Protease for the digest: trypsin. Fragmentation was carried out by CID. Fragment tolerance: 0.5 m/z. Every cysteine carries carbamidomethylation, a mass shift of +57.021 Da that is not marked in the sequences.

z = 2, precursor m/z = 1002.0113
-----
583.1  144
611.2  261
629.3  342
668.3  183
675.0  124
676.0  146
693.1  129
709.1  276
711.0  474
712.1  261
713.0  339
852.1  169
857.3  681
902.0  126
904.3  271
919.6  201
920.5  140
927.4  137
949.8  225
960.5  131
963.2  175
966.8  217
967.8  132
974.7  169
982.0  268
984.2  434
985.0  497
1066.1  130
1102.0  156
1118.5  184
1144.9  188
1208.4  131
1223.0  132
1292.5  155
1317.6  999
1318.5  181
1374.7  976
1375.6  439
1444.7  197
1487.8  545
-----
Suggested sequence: TVMAILGPADMVDDVTGGLK (confidence 90%)
Modifications: none | Theoretical neutral mass: 2002.0115 Da | Precursor error: -1.7 ppm | Share of listed intensity explained: 37% | Backbone bonds with an ion: 4 of 19 | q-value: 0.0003 | Precursor neutral mass: 2002.008 Da | Residues whose order the peaks leave open: T1-V2, M3-I5, P8-K20
Fragment ions: 1317.6 y13 | 1374.7 y14 | 1487.8 y15 | 902.0 y18^2 | 629.3 b6 | 668.3 b7-H2O | 611.2 b6-H2O or y12^2 | 1318.5 y13 isotope | 1375.6 y14 isotope